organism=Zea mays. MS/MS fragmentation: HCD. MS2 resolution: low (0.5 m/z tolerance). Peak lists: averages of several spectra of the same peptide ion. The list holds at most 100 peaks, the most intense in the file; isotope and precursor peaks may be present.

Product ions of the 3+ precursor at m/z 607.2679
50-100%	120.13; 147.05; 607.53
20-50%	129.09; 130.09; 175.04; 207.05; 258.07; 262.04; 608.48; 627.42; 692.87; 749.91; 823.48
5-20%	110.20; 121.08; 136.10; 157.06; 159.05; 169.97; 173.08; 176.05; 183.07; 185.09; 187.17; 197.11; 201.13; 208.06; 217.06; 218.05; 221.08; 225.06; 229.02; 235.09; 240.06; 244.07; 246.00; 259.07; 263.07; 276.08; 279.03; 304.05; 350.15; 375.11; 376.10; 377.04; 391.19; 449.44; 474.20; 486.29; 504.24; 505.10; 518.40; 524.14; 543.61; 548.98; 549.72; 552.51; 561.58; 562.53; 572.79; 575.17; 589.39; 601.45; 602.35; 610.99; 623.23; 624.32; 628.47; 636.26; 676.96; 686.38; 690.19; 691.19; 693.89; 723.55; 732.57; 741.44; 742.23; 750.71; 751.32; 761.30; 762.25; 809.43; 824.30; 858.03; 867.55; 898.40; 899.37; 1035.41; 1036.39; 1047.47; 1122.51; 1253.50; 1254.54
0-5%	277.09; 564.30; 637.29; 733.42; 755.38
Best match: SSFNMMSHHAWEVEK
Confidence in the match: confident
Modified residues: none
Calculated monoisotopic mass: 1818.7818 Da
Cleavages seen: 13 of 14
Stretches of unproven order: none
Assignments: 120.13 -> Imm-F, 147.05 -> y1, 749.91 -> y12^2, 129.09 -> y1-H2O, 692.87 -> y11^2, 823.48 -> y13^2, 627.42 -> y10^2, 175.04 -> b2, 258.07 -> y2-H2O, 898.40 -> y7, 276.08 -> y2, 375.11 -> y3, 761.30 -> y6, 690.19 -> y5, 304.05 -> b3-H2O, 899.37 -> y7 13C, 504.24 -> y4, 518.40 -> y8^2, 762.25 -> y6 13C, 561.58 -> y9^2, 159.05 -> Imm-W, 1122.51 -> y9, 486.29 -> y4-H2O, 157.06 -> b2-H2O, 1253.50 -> y10, 1035.41 -> y8